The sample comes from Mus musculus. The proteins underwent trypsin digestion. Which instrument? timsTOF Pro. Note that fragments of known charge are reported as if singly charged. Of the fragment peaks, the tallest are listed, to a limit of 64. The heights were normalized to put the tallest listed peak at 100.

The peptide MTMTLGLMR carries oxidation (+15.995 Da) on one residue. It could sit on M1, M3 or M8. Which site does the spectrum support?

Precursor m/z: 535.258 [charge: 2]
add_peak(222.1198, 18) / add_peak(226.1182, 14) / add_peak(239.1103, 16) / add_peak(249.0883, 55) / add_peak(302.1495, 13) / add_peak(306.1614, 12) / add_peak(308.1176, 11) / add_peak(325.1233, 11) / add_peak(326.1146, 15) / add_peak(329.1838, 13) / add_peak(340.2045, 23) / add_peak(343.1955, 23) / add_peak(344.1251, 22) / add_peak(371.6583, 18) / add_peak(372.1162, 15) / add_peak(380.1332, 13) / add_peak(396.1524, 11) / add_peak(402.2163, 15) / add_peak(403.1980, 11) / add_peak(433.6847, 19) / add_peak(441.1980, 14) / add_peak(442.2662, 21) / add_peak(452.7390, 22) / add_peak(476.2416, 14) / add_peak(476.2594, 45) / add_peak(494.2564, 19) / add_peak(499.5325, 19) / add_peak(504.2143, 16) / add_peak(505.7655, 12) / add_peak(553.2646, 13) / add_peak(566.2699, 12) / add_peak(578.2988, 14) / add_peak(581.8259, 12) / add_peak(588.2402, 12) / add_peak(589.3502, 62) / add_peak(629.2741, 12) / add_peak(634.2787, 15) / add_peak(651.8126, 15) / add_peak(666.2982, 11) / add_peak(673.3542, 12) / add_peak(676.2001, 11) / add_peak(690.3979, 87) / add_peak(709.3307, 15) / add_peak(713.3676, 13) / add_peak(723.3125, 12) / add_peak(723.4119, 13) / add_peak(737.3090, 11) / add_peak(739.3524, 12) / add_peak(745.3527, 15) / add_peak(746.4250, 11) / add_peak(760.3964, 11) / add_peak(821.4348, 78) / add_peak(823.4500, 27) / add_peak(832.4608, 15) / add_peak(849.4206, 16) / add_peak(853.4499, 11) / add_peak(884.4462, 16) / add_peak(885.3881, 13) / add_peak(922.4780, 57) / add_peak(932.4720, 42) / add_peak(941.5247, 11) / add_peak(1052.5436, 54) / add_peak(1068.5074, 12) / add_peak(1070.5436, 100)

Placement on M1 fits b2 at 249.0883, y7 at 821.4348 and y8 at 922.4780; placement on M3 does not. Looking at y5 at 589.3502, y6 at 690.3979 and y7 at 821.4348, the match is with M1, not with M8. The modified site is M1, giving M[Oxidation]TMTLGLMR.

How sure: firm
Peaks accounted for: y2 +MR (306.1614), y4 +GL (476.2594), y5 +L (589.3502), y6 +T (690.3979), y7 +M (821.4348), y8 +T (922.4780), b2 +M[Oxidation]T (249.0883), b3 +M (380.1332), y3-17 (402.2163), y8-18^2+ (452.7390), internal MTLG (403.1980)